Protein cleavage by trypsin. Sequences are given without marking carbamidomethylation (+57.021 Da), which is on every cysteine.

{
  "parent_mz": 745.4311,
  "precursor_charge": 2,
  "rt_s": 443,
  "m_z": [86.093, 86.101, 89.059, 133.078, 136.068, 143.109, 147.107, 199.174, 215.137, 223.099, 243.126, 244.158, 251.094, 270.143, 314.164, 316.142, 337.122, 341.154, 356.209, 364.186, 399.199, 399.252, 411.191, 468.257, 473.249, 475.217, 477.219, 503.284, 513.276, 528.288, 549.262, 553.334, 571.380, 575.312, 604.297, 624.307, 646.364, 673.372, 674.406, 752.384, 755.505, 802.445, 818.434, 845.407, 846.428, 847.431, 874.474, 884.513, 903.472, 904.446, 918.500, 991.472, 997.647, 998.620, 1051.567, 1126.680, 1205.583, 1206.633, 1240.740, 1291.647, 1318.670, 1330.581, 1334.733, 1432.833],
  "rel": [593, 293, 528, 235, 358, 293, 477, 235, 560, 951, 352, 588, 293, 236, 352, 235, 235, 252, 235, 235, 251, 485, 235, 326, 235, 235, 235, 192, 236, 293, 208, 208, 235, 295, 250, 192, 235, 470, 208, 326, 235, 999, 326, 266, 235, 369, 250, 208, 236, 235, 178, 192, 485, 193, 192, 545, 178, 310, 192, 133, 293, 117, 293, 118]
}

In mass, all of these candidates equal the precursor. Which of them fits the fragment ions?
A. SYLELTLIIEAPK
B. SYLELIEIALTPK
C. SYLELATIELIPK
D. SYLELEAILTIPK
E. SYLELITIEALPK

It's D: SYLELEAILTIPK.

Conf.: 0.99
Assignments: 223.099 [a2]; 244.158 [y2]; 251.094 [b2]; 364.186 [b3]; 475.217 [b4-H2O]; 571.380 [y5]; 755.505 [y7]; 884.513 [y8]; 997.647 [y9]; 1126.680 [y10]